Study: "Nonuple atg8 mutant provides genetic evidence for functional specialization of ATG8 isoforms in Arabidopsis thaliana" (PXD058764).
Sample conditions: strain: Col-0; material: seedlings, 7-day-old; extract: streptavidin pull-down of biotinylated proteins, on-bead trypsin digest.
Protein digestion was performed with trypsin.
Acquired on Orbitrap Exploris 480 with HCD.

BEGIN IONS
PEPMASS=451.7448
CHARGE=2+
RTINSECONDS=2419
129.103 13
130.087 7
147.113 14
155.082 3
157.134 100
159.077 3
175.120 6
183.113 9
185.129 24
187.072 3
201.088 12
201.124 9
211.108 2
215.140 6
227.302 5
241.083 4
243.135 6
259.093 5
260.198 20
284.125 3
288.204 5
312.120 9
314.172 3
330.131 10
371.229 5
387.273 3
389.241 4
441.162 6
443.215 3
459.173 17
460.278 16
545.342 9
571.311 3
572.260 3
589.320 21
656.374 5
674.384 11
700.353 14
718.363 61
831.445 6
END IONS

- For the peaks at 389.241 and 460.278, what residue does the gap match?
  The interval measures 71.037 and matches alanine (A), residue mass 71.037.

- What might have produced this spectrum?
  - ALEEAEIK	99%

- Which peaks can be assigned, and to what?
    147.113 y1 +K
  260.198 y2 +I
  389.241 y3 +E
  460.278 y4 +A
  589.320 y5 +E
  718.363 y6 +E
  831.445 y7 +L
  185.129 b2 +AL
  314.172 b3 +E
  443.215 b4 +E
  129.103 y1-H2O
  130.087 y1-NH3
  371.229 y3-H2O
  571.311 y5-H2O
  700.353 y6-H2O
  157.134 a2
  201.088 internal EA
  215.140 internal LE-CO
  241.083 internal EE-H2O
  243.135 internal LE
  259.093 internal EE
  312.120 internal EEA-H2O
  330.131 internal EEA
  459.173 internal EEAE